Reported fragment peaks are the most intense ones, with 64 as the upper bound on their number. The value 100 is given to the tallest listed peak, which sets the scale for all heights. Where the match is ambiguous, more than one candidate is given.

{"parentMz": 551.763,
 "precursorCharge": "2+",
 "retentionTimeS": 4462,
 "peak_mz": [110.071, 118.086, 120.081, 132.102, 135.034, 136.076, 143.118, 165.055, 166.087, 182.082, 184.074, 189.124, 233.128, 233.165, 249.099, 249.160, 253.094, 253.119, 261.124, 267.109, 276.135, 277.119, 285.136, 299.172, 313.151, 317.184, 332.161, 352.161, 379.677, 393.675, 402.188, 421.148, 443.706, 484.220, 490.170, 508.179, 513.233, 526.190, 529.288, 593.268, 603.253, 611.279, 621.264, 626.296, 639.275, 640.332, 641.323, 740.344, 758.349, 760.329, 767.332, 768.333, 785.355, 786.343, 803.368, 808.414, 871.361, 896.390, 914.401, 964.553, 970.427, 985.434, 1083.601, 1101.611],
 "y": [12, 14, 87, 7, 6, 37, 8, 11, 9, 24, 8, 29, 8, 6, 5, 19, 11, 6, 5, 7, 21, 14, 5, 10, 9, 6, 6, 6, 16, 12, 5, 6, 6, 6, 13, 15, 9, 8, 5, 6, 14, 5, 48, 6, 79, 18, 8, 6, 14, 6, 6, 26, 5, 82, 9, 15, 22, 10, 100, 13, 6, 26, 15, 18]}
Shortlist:
* EHDGSLFQAV (99%)
Mods: none | Backbone bonds with an ion: 6 of 9 | Protein's organism: Homo sapiens | Measured neutral mass: 1101.511 Da | Residues whose order the peaks leave open: E1-H2, D3-S5
Ions assigned: immonium H = 110.071, y1 = 118.086, immonium F = 120.081, y2 = 189.124, b2-H2O = 249.099, HD internal = 253.094, b2 = 267.109, FQ internal = 276.135, y3-H2O = 299.172, y3 = 317.184, b7 2+ = 393.675, b4-H2O = 421.148, b9-H2O 2+ = 484.220, b5-H2O = 508.179, b5 = 526.190, a6 = 611.279, b6-H2O = 621.264, b6 = 639.275, a7 = 758.349, b7-H2O = 768.333, b7 = 786.343, b8-H2O = 896.390, b8 = 914.401, b9 = 985.434

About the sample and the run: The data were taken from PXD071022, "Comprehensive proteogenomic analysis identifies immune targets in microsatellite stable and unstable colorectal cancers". The biological source of the sample is Homo sapiens. Conditions of this sample: material: primary tumor tissue (colon); clinical group: colorectal adenocarcinoma; extract: HLA class I peptides (W6/32 immunoprecipitation). No protease digestion was performed before the peptides were measured. Instrument: Orbitrap Ascend.